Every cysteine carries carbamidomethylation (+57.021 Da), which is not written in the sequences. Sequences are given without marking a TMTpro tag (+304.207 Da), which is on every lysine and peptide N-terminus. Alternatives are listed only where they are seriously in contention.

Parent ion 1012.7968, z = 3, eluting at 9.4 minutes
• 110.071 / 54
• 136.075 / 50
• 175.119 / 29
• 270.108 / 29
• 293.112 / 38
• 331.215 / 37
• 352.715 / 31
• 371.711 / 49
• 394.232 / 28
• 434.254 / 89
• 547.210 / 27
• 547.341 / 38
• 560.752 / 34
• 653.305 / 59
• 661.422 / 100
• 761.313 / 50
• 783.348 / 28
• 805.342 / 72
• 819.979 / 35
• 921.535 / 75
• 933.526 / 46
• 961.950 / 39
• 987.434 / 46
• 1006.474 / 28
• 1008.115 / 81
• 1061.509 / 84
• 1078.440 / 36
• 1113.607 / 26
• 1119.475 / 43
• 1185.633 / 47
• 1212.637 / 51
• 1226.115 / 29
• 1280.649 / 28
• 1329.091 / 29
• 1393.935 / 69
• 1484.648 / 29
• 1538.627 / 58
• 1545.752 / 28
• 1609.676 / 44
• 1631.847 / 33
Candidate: EIR(+0.98)TQYEAMASSNMHEAEEWYR
Posterior probability: 40%
Fragment annotation: 175.119 -> y1 | 653.305 -> y4 | 1119.475 -> y8 | 1538.627 -> y12 | 1609.676 -> y13 | 805.342 -> y13++ | 434.254 -> b1 | 547.341 -> b2 | 352.715 -> b3++ | 933.526 -> b5 | 761.313 -> y12-NH3++ | 394.232 -> b4-H2O++ | 110.071 -> imm H | 136.075 -> imm Y

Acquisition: Sampled organism(s): Homo sapiens. Urea lysis, LysC/trypsin digestion, HLB desalting, TMT labelling with a pooled internal standard per batch, high-pH reversed-phase offline fractionation, nano C18 180-min gradient, data-dependent HCD MS/MS on Orbitrap Astral. Enzyme used for proteolysis: trypsin. Precursors were fragmented using HCD; instrument: Orbitrap Astral.